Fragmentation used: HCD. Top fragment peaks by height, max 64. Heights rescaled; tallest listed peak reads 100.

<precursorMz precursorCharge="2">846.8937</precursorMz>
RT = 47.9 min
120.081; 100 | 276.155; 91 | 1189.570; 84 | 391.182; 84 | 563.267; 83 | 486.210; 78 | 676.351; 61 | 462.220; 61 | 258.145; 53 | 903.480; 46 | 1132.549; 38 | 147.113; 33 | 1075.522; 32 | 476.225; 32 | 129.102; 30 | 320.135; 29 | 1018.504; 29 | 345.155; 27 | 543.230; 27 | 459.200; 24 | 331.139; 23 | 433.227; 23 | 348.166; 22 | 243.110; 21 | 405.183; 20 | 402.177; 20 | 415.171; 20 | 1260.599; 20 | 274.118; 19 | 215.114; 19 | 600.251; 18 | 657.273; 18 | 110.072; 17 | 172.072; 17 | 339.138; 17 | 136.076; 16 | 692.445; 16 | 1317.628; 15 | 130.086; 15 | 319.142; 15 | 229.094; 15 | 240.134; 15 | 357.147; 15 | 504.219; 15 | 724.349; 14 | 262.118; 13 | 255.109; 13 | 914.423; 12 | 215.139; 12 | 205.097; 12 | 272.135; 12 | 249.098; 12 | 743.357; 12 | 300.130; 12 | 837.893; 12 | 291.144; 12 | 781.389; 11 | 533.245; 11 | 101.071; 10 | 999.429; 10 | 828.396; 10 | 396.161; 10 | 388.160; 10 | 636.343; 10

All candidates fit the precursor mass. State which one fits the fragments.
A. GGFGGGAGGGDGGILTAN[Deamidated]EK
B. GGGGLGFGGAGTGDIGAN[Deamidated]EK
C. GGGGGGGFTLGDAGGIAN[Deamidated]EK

Option A, GGFGGGAGGGDGGILTAN[Deamidated]EK. Matched b and y ions by option: 16 for A, 6 for B and 6 for C.

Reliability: high, 99%
Marked peaks: 120.081 is immonium F; 129.102 is y1-H2O; 130.086 is y1-NH3; 147.113 is y1; 172.072 is int GGG; 205.097 is int GF; 215.139 is int LT; 243.110 is int GGGA; 258.145 is y2-H2O; 262.118 is b3; 276.155 is y2; 291.144 is a4; 319.142 is b4; 391.182 is y3; 415.171 is b6-H2O; 462.220 is y4; 476.225 is a7; 486.210 is b7-H2O; 504.219 is b7; 543.230 is b8-H2O; 563.267 is y5; 600.251 is b9-H2O; 657.273 is b10-H2O; 676.351 is y6; 837.893 is p-H2O++; 903.480 is y9; 999.429 is b14-H2O; 1018.504 is y10; 1075.522 is y11; 1132.549 is y12; 1189.570 is y13; 1260.599 is y14; 1317.628 is y15